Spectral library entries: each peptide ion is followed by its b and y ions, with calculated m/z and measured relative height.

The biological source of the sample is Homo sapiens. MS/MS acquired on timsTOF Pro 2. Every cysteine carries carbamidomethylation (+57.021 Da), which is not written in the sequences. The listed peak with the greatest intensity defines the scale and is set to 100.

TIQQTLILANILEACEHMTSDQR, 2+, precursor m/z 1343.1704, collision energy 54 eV
798.472 100 b7
874.384 14 y7
1163.457 35 y9
1363.536 82 y11
1476.621 37 y12

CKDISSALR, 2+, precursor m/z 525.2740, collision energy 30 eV
289.133 34 b2
359.240 21 y3
404.160 10 b3
446.272 25 y4
533.304 92 y5
646.388 7 y6
761.415 100 y7
762.345 38 b7
889.510 14 y8

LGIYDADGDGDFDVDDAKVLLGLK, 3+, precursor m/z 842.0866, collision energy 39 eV
284.197 53 b3
317.218 44 y3
430.302 73 y4
447.260 68 b4
543.386 9 y5
562.287 21 b5
585.858 38 y11++
642.455 35 y6
643.372 25 y12++
716.906 100 y13++
748.351 33 b7
770.550 37 y7
774.419 47 y14++
802.930 37 y15++
805.373 9 b8
841.587 10 y8
860.444 20 y16++
888.954 36 y17++
920.400 26 b9
946.468 60 y18++
956.614 24 y9
981.986 57 y19++
1039.500 37 y20++
1071.641 21 y10
1092.448 17 b11
1121.031 69 y21++
1170.709 56 y11
1177.573 38 y22++
1206.084 48 y23++
1285.736 30 y12

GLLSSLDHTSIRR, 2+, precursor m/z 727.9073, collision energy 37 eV
284.197 52 b3
331.220 44 y2
371.229 17 b4
458.261 38 b5
531.336 60 y4
632.384 97 y5
686.372 68 b7
769.443 81 y6
823.431 16 b8
1011.511 35 b10
1084.586 100 y9
1171.618 48 y10
1280.696 43 b12

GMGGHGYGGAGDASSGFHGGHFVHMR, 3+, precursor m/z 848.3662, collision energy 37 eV
306.159 30 y2
440.171 57 b5
443.218 19 y3
470.732 25 y8++
497.193 16 b6
539.262 34 y9++
542.287 18 y4
588.230 24 b14++
612.796 40 y10++
641.307 68 y11++
660.256 29 b7
660.257 37 b16++
684.823 71 y12++
689.355 17 y5
717.277 10 b8
728.339 9 y13++
763.857 17 y14++
774.299 16 b9
802.321 27 b18++
826.414 22 y6
830.831 30 b19++
845.336 18 b10
849.881 26 y16++
859.342 34 b20++
883.436 35 y7
940.457 53 y8
942.421 33 y19++
1017.384 10 b12
1023.953 38 y20++
1050.940 60 b23++
1052.464 36 y21++
1077.516 8 y9
1088.421 34 b13
1119.470 29 b24++
1175.453 36 b14
1178.015 100 y24++
1224.584 11 y10
1466.575 36 b17
1526.707 16 y14
1603.634 27 b18

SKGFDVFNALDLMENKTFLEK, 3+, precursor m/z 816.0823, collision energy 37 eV
273.156 85 b3
391.198 18 b7++
420.224 34 b4
535.251 16 b5
536.308 44 y4
540.280 89 b10++
570.292 18 y9++
597.793 80 b11++
626.834 100 y10++
634.320 66 b6
637.356 18 y5
684.347 62 y11++
719.855 93 b13++
765.451 80 y6
879.493 16 y7
895.431 56 b8
906.964 20 y15++
956.498 41 y16++
966.468 89 b9
1008.536 16 y8
1014.011 74 y17++
1029.504 69 b18++
1087.546 18 y18++
1116.056 95 y19++
1139.577 71 y9
1194.579 38 b11
1252.661 57 y10
1307.663 59 b12
1367.688 38 y11
1480.772 16 y12

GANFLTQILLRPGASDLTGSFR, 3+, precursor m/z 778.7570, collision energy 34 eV
243.109 15 b3
390.177 64 b4
409.219 40 y3
466.241 44 y4
503.261 45 b5
554.275 33 y11++
567.289 13 y5
604.309 15 b6
614.364 35 b11++
632.326 82 y12++
680.373 37 y6
688.868 47 y13++
726.920 8 b14++
732.367 7 b7
745.410 82 y14++
795.400 35 y7
801.952 30 y15++
845.452 49 b8
865.981 26 y16++
882.432 6 y8
916.505 100 y17++
953.469 68 y9
958.536 8 b9
973.047 82 y18++
1010.490 36 y10
1046.581 33 y19++
1103.603 47 y20++
1107.543 67 y11
1227.721 15 b11

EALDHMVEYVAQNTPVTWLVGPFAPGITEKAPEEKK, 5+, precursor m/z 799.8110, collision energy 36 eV
275.208 64 y2
544.740 39 b9++
566.257 16 b5
629.792 11 b11++
630.346 27 y5
663.867 65 y12++
699.385 67 y13++
701.383 12 y6
796.366 35 b7
821.446 39 y15++
849.957 77 y16++
899.491 51 y17++
925.408 52 b8
956.033 100 y18++
1049.073 35 y19++
1059.568 13 y9
1088.472 36 b9
1187.540 27 b10
1326.726 12 y12
1601.726 13 b14

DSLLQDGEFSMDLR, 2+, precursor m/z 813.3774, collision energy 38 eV
203.066 6 b2
288.203 34 y2
316.150 89 b3
403.230 22 y3
429.234 55 b4
534.270 27 y4
557.293 14 b5
621.302 54 y5
672.320 9 b6
729.341 4 b7
768.371 45 y6
858.384 7 b8
897.413 15 y7
954.435 61 y8
1005.452 3 b9
1069.462 100 y9
1092.484 2 b10
1197.521 91 y10
1310.604 22 y11
1338.552 1 b12
1423.689 2 y12
1451.636 1 b13

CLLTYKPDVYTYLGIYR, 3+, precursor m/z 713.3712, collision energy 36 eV
274.122 45 b2
338.182 14 y2
387.206 12 b3
451.266 25 y3
488.254 33 b4
496.250 17 b8++
508.288 48 y4
545.784 39 b9++
621.372 100 y5
677.839 50 b11++
680.351 13 y11++
744.398 5 y12++
784.435 10 y6
885.483 38 y7
932.996 24 y15++
982.497 21 b16++
991.492 11 b8
1048.546 22 y8
1090.560 5 b9
1359.694 14 y11

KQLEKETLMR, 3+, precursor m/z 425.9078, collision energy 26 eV
306.159 66 y2
370.245 42 b3
389.218 60 y6++
419.243 48 y3
453.739 35 y7++
499.287 18 b4
510.281 7 y8++
520.291 100 y4
627.382 15 b5
649.334 57 y5
777.429 58 y6
906.471 20 y7
1019.555 41 y8

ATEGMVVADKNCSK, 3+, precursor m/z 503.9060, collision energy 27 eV
394.175 19 y3
411.692 39 y7++
508.218 42 y4
636.313 15 y5
751.340 100 y6
822.377 15 y7
921.446 34 y8